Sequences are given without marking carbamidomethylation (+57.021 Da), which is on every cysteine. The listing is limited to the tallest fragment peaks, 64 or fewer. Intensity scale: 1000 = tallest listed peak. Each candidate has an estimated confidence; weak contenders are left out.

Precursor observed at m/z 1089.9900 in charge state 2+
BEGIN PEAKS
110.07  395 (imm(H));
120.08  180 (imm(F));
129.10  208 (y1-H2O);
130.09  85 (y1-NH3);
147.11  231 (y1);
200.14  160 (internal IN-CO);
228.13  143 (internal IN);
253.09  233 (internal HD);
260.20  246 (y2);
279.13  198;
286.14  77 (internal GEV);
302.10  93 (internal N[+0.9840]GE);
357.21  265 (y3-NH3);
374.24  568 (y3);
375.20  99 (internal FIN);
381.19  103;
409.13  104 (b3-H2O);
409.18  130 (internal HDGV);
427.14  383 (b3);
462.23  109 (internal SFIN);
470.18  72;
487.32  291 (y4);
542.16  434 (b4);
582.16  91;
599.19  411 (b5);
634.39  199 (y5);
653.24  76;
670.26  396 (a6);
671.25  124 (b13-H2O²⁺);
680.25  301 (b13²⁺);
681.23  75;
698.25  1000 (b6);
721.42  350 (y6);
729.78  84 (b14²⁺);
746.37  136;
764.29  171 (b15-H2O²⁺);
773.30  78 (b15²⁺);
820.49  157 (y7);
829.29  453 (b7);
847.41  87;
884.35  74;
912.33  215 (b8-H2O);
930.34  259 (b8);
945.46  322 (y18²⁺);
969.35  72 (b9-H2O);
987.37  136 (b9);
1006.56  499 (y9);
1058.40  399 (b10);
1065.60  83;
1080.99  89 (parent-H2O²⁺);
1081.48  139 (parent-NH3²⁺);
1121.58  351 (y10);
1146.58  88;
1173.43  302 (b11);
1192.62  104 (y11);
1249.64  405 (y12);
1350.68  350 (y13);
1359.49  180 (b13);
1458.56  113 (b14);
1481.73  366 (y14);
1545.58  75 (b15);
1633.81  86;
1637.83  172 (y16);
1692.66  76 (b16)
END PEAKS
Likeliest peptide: CEHDGVMTGAN[+0.9840]GEVSFINIK - almost certain, 99%
PTMs: deamidation on N11 | Chemical formula: C91H143N25O33S2 | Theoretical neutral mass: 2177.9722 Da | Precursor error: -3.1 ppm | Explained intensity: 92% | Backbone bonds with an ion: 17 of 19 | Species: Homo sapiens | Precursor neutral mass: 2177.965 Da | Order not fixed by the main ion series: C1-E2, G12-E13

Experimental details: Species of origin: Homo sapiens. Conditions of this sample: strain: HEK293; material: cells; extract: total proteome; method: SILAC labelling; fraction: 01. Proteolysis was carried out with trypsin. Fragmentation technique: HCD.